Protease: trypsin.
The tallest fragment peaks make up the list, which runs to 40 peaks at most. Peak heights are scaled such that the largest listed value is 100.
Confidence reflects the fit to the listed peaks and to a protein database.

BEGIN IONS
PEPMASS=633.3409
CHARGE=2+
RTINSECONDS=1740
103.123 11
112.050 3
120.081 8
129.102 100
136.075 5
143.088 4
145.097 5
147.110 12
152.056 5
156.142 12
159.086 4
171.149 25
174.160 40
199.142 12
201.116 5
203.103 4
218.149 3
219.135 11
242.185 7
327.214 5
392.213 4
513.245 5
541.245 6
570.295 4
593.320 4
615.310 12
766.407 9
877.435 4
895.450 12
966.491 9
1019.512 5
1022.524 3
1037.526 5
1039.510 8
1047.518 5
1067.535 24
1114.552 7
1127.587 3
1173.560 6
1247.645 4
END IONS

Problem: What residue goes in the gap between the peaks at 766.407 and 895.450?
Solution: The step is 129.043; glutamate (E) has residue mass 129.043 and matches it.

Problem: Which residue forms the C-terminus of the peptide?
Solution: Lysine [K].

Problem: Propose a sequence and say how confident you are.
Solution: VVTAEFNLSSAK 0.99

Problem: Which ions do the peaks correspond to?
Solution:
mz,ion
129.102,y1-H2O
171.149,a2
1067.535,y10
199.142,b2
895.450,y8
766.407,y7
966.491,y9
120.081,imm. F
877.435,y8-H2O
392.213,y4
218.149,y2

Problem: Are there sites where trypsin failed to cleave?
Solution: No, none.

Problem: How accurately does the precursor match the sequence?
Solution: Expected m/z 633.3404; deviation +0.7 ppm.

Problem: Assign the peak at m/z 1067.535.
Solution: m/z: 1067.535 | Ion: y10 | Description: the last 10 residues (TAEFNLSSAK), charge 1+

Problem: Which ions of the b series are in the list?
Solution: b2.